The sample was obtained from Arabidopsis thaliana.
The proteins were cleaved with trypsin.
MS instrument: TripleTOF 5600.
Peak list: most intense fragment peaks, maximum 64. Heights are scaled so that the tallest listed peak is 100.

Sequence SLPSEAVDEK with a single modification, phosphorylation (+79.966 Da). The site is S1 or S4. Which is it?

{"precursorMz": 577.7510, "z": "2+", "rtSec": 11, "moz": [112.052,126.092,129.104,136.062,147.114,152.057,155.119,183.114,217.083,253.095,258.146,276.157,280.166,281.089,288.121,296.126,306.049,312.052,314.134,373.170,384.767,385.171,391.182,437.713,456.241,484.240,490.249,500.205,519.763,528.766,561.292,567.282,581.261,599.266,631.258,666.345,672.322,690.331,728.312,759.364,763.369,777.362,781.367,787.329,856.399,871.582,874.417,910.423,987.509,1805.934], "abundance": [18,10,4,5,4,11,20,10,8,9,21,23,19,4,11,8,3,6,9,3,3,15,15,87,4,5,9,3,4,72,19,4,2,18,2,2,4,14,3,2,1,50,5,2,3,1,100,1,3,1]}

When tested against y8(2+) at 437.713, y7 at 777.362 and y8 at 874.417, the placement at S1 holds and the placement at S4 does not. The modified residue is S1: S(+79.97)LPSEAVDEK.

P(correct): 0.99
Peak labels: {"147.11": "y1", "276.16": "y2", "391.18": "y3", "490.25": "y4", "561.29": "y5", "690.33": "y6", "777.36": "y7", "874.42": "y8", "437.71": "y8(2+)", "987.51": "y9", "281.09": "b2", "129.10": "y1-H2O", "258.15": "y2-H2O", "373.17": "y3-H2O", "672.32": "y6-H2O", "759.36": "y7-H2O", "856.40": "y8-H2O", "183.11": "b2-H3PO4", "280.17": "b3-H3PO4", "567.28": "b6-H3PO4", "666.35": "b7-H3PO4", "781.37": "b8-H3PO4", "910.42": "b9-H3PO4", "253.10": "a2", "528.77": "parent-H3PO4(2+)", "217.08": "internal SE", "288.12": "internal SEA", "296.13": "internal PSE-H2O", "314.13": "internal PSE", "385.17": "internal PSEA", "484.24": "internal PSEAV", "599.27": "internal PSEAVD"}